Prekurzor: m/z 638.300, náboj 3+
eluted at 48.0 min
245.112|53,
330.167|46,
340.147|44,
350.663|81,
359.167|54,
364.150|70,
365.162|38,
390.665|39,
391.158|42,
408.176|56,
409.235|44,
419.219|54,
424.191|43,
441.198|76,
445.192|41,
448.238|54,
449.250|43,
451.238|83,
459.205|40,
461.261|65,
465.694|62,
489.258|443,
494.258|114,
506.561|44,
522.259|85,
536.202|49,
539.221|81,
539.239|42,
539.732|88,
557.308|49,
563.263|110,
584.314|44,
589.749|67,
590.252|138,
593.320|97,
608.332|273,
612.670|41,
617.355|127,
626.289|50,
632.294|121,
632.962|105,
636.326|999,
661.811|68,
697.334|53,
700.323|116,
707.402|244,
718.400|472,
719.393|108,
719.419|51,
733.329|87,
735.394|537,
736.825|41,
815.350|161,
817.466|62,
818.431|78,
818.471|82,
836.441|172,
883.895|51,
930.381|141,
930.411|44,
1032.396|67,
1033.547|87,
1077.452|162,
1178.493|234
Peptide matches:
  [Carbamidomethyl]-RGFAFVTFDDHDSVDK (0.65)
  something else (0.35)
Precursor neutral mass: 1911.878 Da
Assignments: y2-17 (245.11), y6^2 (350.66), internal TFD (364.15), y7^2 (408.18), y4 (448.24), a4 (461.26), y8^2 (465.69), b4 (489.26), y9^2 (539.22), y5 (563.26), y10^2 (589.75), a5 (608.33), prec-18^3 (632.29), b5 (636.33), y6 (700.32), a6 (707.40), b12^2 (733.33), b6 (735.39), y7 (815.35), b7-18 (818.43), b7 (836.44), b15^2 (883.90), y8 (930.38), y9 (1077.45), y10 (1178.49)

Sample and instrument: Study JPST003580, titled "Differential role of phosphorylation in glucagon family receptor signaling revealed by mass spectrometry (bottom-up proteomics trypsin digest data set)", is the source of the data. The sample material stems from Homo sapiens. Experimental condition: strain: FreeStyle 293-F; material: cells; treatment: biotinylated GCGR antagonist; dose: 1 µM; time: 10 min. Peptides were generated by digestion with trypsin.